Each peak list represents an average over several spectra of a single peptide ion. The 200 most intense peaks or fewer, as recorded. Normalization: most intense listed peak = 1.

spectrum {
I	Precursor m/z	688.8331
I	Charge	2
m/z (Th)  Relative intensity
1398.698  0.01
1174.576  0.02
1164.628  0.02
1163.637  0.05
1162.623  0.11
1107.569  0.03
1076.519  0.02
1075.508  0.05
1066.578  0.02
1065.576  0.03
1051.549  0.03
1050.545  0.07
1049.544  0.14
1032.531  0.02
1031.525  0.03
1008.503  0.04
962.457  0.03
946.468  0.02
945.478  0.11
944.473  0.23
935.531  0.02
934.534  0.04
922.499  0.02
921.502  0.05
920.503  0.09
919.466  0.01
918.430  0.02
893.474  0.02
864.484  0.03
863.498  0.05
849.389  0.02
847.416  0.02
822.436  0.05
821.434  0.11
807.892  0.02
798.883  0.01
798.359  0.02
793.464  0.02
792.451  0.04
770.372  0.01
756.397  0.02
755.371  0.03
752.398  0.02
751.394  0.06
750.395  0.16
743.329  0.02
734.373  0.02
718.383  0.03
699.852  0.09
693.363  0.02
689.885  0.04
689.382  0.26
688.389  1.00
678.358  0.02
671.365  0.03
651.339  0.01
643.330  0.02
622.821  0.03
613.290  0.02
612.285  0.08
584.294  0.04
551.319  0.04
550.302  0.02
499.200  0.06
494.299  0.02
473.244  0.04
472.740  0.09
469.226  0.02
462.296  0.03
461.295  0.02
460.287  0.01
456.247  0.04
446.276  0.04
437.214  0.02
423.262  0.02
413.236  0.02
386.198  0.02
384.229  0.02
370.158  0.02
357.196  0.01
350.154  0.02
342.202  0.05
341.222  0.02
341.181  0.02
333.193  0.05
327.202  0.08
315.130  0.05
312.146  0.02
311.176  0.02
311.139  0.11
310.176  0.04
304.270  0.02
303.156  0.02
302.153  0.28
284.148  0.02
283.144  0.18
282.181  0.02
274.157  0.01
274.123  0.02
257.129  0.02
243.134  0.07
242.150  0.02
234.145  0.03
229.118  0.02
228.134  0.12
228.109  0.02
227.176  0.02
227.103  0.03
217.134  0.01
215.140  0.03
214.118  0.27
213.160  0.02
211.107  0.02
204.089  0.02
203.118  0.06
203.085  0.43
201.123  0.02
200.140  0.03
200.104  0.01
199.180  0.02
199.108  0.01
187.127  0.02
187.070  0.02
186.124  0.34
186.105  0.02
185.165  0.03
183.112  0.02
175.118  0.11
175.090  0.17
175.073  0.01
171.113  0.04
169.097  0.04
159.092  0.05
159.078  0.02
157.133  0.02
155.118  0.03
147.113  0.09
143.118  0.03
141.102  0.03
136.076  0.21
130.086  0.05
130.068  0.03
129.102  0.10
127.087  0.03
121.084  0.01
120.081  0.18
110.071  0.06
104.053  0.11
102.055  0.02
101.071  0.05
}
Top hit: MAVMPEE[Methyl]ELWK 0.45 or MAVMPEEE[Methyl]LWK 0.45 or MAVMPE[Methyl]EELWK 0.05
The doubt is over which residue is modified.
Explained peaks, assuming the first: 102.055 (imm. E), 104.053 (imm. M), 129.102 (y1-H2O), 130.086 (y1-NH3), 147.113 (y1), 159.092 (imm. W), 175.090 (a2), 203.085 (b2), 204.089 (b2+i), 274.157 (a3), 302.153 (b3), 303.156 (b3+i), 333.193 (y2), 370.158 (int PEE[Methyl]), 386.198 (int E[Methyl]EL), 446.276 (y3), 472.740 (y7(2+)), 473.244 (y7(2+)+i), 499.200 (int PEE[Methyl]E), 612.285 (int PEE[Methyl]EL), 613.290 (int PEE[Methyl]EL+i), 718.383 (y5), 798.359 (int PEE[Methyl]ELW), 847.416 (y6), 944.473 (y7), 945.478 (y7+i), 946.468 (y7+2i), 1075.508 (y8), 1076.519 (y8+i), 1174.576 (y9)

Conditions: Organism(s): Escherichia coli. Ion dissociation was performed by HCD.